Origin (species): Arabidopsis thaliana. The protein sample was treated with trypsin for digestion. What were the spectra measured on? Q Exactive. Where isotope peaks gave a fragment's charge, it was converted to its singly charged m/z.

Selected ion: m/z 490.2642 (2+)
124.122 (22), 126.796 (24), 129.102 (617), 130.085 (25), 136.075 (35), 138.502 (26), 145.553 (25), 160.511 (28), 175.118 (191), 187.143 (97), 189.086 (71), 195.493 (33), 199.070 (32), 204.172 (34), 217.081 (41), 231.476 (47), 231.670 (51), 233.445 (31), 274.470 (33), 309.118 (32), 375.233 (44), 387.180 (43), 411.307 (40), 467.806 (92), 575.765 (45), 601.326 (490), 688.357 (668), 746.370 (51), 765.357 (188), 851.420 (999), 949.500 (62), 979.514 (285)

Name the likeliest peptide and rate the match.
#1 KYSPETVR [99%]

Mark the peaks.
| m/z | ion |
|---|---|
| 175.12 | y1+ |
| 375.23 | y3+ |
| 601.33 | y5+ |
| 688.36 | y6+ |
| 851.42 | y7+ |
| 979.51 | precursor+ |
| 136.08 | imm(Y) |

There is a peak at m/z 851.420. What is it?
mz=851.420; ion=y7+; description=the last 7 residues (YSPETVR), charge 1+